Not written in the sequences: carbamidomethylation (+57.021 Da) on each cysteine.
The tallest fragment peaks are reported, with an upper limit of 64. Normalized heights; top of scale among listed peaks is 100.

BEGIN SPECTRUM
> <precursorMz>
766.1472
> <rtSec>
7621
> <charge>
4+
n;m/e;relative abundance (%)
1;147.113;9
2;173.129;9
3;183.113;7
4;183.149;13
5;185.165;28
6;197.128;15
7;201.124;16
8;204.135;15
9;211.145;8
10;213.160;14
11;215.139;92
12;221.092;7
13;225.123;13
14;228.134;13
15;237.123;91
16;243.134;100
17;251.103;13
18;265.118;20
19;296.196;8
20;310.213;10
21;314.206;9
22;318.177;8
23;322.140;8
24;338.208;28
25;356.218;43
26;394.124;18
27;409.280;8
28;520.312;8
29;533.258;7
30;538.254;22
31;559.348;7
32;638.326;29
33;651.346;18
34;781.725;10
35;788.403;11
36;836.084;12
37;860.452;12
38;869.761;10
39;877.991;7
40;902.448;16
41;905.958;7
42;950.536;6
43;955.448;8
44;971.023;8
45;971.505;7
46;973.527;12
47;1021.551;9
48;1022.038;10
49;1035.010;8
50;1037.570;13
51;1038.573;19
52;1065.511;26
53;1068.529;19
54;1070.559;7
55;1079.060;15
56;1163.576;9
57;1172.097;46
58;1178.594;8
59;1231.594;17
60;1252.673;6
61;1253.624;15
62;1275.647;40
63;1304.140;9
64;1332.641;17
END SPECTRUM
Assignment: ELLVTYGEDTADRPLLPIYNHLGYGNK
Certainty: 99%
Modified residues: none
Mass error: +1.3 ppm
Cleavages seen: 17 of 26
From protein: Cytochrome P450 2D26 (Cyp2d26, P10634)
Location: 92-118
Species: Rattus norvegicus
Peaks accounted for:
y1	147.113
int. VT-CO	173.129
int. VT-H2O	183.113
int. PL-CO	183.149
int. LV-CO	185.165
int. VT	201.124
int. PL	211.145
int. LV	213.160
a2	215.139
int. YG	221.092
b2-H2O	225.123
int. TY-CO	237.123
b2	243.134
int. TY	265.118
int. LVT-H2O	296.196
int. LVT	314.206
y3	318.177
int. TYG	322.140
b3-H2O	338.208
b3	356.218
y9++	533.258
y11++	638.326
y6	651.346
y21+++	781.725
y7	788.403
y22+++	836.084
y23+++	869.761
y15++	877.991
y8	902.448
y17++	971.023
y18++	1021.551
y9	1065.511
y19++	1079.060
y21-NH3++	1163.576
y21++	1172.097
y10	1178.594
y22++	1253.624
y11	1275.647
y23++	1304.140

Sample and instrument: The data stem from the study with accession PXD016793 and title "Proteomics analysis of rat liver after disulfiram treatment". The material is from Rattus norvegicus. Sample conditions: strain: Sprague-Dawley; material: liver; treatment: none (standard diet alone); dose: 0 mg/kg body weight; medium: standard diet; time: 12 weeks. Proteolysis: trypsin. Tandem mass spectra were obtained on Q Exactive by means of HCD fragmentation.